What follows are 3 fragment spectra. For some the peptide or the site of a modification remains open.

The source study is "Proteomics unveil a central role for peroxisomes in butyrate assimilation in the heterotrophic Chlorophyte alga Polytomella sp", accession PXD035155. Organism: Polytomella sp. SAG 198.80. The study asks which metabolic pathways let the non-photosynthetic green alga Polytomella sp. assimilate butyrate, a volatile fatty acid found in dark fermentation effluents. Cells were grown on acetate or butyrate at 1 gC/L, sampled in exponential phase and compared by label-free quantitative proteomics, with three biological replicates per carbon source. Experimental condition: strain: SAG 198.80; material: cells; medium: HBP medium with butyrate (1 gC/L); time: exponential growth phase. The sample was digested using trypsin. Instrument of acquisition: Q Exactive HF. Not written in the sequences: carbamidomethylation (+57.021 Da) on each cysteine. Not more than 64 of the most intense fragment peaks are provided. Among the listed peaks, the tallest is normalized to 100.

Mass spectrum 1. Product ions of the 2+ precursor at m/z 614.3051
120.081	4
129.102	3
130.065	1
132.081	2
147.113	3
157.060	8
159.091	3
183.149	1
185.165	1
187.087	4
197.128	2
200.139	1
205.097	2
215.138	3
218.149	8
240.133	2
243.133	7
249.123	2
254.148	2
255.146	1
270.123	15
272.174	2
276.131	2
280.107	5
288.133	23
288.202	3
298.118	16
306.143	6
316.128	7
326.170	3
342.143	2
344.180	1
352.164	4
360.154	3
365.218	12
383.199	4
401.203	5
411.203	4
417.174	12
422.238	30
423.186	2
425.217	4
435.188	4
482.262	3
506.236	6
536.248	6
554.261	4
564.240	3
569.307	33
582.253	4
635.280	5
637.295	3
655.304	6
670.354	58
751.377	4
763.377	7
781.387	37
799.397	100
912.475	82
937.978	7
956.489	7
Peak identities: 147.113 (y1+); 218.149 (y2+); 365.218 (y3+); 422.238 (y4+); 569.307 (y5+); 670.354 (y6+); 799.397 (y7+); 912.475 (y8+); 316.128 (b2+); 129.102 (y1-H2O+); 200.139 (y2-H2O+); 781.387 (y7-H2O+); 298.118 (b2-H2O+); 411.203 (b3-H2O+); 288.133 (a2+); 205.097 (int. FG); 215.138 (int. IE-CO); 243.133 (int. IE); 249.123 (int. TF); 276.131 (int. GFA); 306.143 (int. TFG); 326.170 (int. IET-H2O); 344.180 (int. IET); 352.164 (int. FGF); 435.188 (int. ETFG); 120.081 (immonium F); 159.091 (immonium W)
Top hit: EWIETFGFAK
How sure: confident, 99%
Next best: none in contention

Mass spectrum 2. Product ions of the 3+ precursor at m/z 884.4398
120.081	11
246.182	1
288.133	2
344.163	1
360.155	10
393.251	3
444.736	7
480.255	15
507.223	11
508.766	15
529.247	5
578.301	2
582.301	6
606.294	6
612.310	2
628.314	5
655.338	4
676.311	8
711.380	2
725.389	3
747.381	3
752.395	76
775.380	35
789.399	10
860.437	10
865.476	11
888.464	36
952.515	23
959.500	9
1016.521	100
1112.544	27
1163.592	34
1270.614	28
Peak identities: 246.182 (y2+); 393.251 (y3+); 655.338 (y5+); 752.395 (y6+); 865.476 (y7+); 952.515 (y8+); 1112.544 (y9+); 1270.614 (y11+); 628.314 (b7+); 775.380 (b8+); 888.464 (b9+); 959.500 (b10+); 1016.521 (b11+); 1163.592 (b12+); 711.380 (b8-CH4SO+); 747.381 (a8+); 344.163 (int. PVM(+15.99)); 360.155 (int. PFD); 507.223 (int. PFDF); 529.247 (int. PVM(+15.99)GGA); 606.294 (int. PFDFV); 120.081 (immonium F)
Top hit: VPVM(+15.99)GGAFIAGFFASACSLPFDFVK
How sure: likely, 80%
Next best: PVVM(+15.99)GGAFIAGFFASACSLPFDFVK [unlikely, 15%]

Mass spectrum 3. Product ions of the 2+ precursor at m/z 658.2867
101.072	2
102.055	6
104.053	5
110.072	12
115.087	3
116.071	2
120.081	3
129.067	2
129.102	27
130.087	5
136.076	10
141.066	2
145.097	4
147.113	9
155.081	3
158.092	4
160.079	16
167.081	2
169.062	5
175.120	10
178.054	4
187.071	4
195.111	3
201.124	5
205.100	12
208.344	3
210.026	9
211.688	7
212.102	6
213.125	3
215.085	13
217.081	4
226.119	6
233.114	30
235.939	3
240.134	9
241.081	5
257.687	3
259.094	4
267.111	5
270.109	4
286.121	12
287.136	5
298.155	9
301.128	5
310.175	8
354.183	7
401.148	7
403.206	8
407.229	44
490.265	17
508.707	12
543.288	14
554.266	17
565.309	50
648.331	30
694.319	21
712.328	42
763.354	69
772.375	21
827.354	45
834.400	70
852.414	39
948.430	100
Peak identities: 147.113 (y1+); 310.175 (y2+); 407.229 (y3+); 554.266 (y4+); 712.328 (y6+); 827.354 (y7+); 129.102 (y1-H2O+); 130.087 (y1-NH3+); 490.265 (y4-CH4SO+); 648.331 (y6-CH4SO+); 694.319 (y6-H2O+); 834.400 (y8-CH4SO+); 215.085 (b2-H2O+); 286.121 (b3-H2O+); 401.148 (b4-NH3+); 205.100 (a2+); 287.136 (int. TAN); 104.053 (immonium M); 136.076 (immonium Y)
Top hit: MTANADGTM(+15.99)PYK
How sure: confident, 99%
Next best: none in contention